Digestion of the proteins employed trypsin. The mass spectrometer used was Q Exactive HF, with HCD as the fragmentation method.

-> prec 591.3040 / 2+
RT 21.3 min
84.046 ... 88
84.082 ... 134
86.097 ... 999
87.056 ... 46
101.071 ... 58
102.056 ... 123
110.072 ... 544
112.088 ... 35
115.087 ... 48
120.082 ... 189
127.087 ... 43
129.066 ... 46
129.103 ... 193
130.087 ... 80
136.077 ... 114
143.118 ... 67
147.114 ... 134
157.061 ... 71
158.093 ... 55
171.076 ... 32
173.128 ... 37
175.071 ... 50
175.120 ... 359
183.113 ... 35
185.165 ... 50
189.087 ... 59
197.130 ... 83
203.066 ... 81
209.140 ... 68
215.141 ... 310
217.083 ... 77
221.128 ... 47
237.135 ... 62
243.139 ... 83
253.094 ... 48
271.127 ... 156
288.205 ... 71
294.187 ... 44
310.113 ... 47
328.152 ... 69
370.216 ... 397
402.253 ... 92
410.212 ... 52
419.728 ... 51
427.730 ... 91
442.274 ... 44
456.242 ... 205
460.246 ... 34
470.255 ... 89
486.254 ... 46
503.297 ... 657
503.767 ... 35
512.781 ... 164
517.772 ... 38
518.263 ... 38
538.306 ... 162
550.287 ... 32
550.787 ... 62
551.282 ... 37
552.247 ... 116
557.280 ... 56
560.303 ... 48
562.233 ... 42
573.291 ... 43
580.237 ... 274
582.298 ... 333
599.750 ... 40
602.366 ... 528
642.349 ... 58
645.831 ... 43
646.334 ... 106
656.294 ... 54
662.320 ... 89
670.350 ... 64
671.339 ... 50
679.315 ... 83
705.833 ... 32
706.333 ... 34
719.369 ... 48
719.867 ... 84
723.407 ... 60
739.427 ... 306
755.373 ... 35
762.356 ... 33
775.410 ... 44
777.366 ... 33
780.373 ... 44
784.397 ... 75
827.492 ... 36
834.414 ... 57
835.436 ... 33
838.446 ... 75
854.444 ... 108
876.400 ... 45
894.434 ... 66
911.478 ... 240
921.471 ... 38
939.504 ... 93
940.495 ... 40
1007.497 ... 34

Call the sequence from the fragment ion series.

The precursor ion at m/z 591.3040 carries charge 2+, so its neutral mass is 1180.593 Da.

y ladder (C-terminus first), start = water + proton (19.018):
y1 175.120: +156.102 = R
y2 288.205: +113.085 = L/I
y3 402.253: +114.048 = N
y4 503.297: +101.044 = T
y5 602.366: +99.069 = V
y6 739.427: +137.061 = H
y7 854.444: +115.017 = D
y8 911.478: +57.034 = G
Last y -> MH+ (whole peptide): 270.12 = a stretch of undetermined residues

b fragments, read from the N-terminus, starting with one proton (1.007):
b? 271.127: +270.120 = a stretch of undetermined residues
b? 328.152: +57.025 = G
b? 580.237: +252.085 = possibly D + H (order not shown)
b? 679.315: +99.078 = V
b? 1007.497: +328.182 = a stretch of undetermined residues
Last b -> MH+ - H2O (whole peptide): 156.09 = R

That gives {270.120}GDHVTNLR; these steps do not settle the rest. L = Leu or Ile.

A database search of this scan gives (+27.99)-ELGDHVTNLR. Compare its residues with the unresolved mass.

Gap 270.120 -> (+27.99)-EL (270.122)
Total: 1180.584 Da calculated, 1180.593 Da from the precursor.

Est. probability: 90%
Identified fragments: y(1) (175.120), y(2) (288.205), y(3) (402.253), y(4) (503.297), y(5) (602.366), y(6) (739.427), y(6)^2 (370.216), y(7) (854.444), y(7)^2 (427.730), y(8) (911.478), y(8)^2 (456.242), y(9)^2 (512.781), b(2) (271.127), b(3) (328.152), b(5) (580.237), b(6) (679.315), b(9) (1007.497), y(1)-17 (158.093), b(5)-18 (562.233), b(7)-18 (762.356), b(8)-18 (876.400), a(2) (243.139), a(5) (552.247), p-18^2 (582.298), int(HV-28) (209.140), int(HV) (237.135), int(DH) (253.094), imm. E-18 (84.046), imm. L/I (86.097), imm. N (87.056), imm. E (102.056), imm. H (110.072), imm. R-17 (112.088)